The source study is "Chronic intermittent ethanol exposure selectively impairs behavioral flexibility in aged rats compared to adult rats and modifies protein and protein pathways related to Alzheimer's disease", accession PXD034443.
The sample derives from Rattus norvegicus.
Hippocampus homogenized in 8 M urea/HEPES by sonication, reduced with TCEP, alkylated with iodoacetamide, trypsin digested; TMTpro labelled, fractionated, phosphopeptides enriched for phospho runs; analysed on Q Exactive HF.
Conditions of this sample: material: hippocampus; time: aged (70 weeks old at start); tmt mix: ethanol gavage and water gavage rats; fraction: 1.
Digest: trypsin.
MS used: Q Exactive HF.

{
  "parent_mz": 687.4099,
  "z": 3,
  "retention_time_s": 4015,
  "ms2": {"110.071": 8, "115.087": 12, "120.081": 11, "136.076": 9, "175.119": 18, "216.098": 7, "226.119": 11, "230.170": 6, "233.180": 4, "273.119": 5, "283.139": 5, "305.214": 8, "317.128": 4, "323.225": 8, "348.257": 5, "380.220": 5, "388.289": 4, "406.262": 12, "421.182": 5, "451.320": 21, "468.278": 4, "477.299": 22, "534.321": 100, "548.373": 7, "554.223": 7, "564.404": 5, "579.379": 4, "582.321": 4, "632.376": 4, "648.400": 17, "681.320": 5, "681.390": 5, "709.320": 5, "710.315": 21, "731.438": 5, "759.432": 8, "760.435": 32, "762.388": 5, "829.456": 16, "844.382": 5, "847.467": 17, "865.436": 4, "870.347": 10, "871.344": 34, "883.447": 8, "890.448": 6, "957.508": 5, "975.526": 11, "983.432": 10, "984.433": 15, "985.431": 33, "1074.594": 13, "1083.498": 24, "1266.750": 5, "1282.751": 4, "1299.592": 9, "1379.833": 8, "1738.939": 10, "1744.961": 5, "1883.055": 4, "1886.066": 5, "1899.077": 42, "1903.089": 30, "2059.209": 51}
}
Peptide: [+304.2071]-NYVLNYLATRPK[+304.2071] (0.90)
Mods: a TMTpro tag on the N-terminus and a TMTpro tag on K12
Formula: C83[13C]14H156N20[15N]4O24
Calculated monoisotopic mass: 2059.2075 Da
Explained intensity: 9%
Bond coverage: 5 of 11
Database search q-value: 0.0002
Source protein: Exportin 7 (Xpo7, F1LQM9)
Position in protein: 89-100
Stretches of unproven order: N1-Y2, N5-R10
Fragment ions:
451.320	y1
136.076	immonium Y
1379.833	y9
305.214	intact tag
548.373	y2
731.438	y10-NH3++
681.390	b3
1266.750	y8
582.321	b2